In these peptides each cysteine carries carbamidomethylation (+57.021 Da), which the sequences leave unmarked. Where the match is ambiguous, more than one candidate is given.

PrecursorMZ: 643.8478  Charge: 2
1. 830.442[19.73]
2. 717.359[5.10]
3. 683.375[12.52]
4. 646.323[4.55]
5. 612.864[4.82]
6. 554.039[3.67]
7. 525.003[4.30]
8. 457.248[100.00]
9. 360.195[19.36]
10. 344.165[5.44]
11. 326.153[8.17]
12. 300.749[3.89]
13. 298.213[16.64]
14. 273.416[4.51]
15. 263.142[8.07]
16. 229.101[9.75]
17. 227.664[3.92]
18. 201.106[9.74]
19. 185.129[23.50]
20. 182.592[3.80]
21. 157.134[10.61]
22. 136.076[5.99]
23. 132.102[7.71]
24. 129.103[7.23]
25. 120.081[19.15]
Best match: ALLAGAEGFPPML
Confidence: very high, 99%
Mods: none
Explained intensity: 82%
Bonds covered: 7 of 12
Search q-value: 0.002
Precursor neutral mass: 1285.681 Da
Order taken from the database: A1-L2, A4-G8
Identified fragments:
120.08  imm(F)
132.10  y1
157.13  a2
185.13  b2
201.11  PM-CO internal
229.10  PM internal
263.14  y2
298.21  b3
326.15  PPM internal
360.20  y3
457.25  y4
683.38  b8
830.44  b9

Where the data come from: enzyme=Asp-N. The spectra come from Orbitrap Exploris 480, and fragmentation was by HCD.